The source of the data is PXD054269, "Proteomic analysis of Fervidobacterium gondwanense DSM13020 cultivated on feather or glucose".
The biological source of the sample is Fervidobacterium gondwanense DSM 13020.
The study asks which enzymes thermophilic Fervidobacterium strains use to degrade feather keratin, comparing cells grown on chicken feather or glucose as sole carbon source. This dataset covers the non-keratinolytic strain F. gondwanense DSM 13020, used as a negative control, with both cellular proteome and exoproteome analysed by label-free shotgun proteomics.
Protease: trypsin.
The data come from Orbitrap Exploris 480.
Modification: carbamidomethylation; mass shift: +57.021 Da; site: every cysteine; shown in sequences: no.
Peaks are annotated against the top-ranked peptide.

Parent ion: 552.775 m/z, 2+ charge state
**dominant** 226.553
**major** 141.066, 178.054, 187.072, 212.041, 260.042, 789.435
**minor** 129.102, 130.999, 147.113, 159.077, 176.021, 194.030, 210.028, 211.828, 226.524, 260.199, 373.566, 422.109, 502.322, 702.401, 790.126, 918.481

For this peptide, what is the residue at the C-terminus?
Lysine, written K.

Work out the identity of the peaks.
y1 +K 147.113; y2 +I 260.199; y4 +EL 502.322; y6 +AE 702.401; y7 +S 789.435; y8 +E 918.481; b2 +AD 187.072; y1-H2O 129.102; a2 159.077

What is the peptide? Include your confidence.
ADESAEELIK (99%)

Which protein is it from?
Putative esterase (SAMN02745226_00793, A0A1M7SDQ8), residues 191 to 200.

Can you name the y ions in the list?
y1, y2, y4, y6, y7 and y8.

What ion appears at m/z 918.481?
m/z 918.481: y8, the last 8 residues (ESAEELIK), charge 1+.